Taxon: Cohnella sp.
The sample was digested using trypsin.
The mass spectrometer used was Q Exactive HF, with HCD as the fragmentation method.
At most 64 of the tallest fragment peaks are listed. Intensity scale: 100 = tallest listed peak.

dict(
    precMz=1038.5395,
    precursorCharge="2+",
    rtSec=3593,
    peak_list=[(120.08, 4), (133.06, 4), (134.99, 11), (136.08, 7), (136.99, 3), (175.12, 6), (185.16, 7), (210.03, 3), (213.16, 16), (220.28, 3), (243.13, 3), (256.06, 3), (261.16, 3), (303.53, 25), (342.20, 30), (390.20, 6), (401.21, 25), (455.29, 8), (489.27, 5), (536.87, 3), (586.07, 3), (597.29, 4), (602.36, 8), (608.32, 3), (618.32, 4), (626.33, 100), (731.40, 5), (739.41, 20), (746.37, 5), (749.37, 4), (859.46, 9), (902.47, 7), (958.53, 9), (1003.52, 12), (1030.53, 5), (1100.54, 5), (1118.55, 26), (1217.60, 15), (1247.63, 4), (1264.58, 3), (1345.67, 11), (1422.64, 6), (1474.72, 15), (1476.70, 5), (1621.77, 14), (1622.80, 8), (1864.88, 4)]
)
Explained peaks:
y1 +R	175.12
y3 +PE	401.21
y5 +PQ	626.33
y6 +I	739.41
y7 +Y	902.47
y8 +T	1003.52
y9 +D	1118.55
y10 +V	1217.60
y11 +Q	1345.67
y12 +E	1474.72
y13 +F	1621.77
b2 +IV	213.16
b3 +E	342.20
b4 +L	455.29
b5 +F	602.36
b6 +E	731.40
b7 +Q	859.46
b8 +V	958.53
y5-H2O	608.32
y9-H2O	1100.54
a2	185.16
internal EL	243.13
internal ELF	390.20
internal VELF	489.27
imm. F	120.08
imm. Y	136.08
Call: IVELFEQVDTYIPQPER
ID confidence: very high, 99%
Elemental formula: C95H146N22O30 | Theoretical neutral mass: 2075.0575 Da | Precursor mass error: +3.3 ppm | Explained intensity: 78% | Bonds covered: 13 of 16 | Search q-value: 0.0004 | Protein: Elongation factor Tu (tuf, A0ABT6T976) | Precursor neutral mass: 2075.064 Da | Residues the ladder does not order: I1-V2, P13-Q14, P15-E16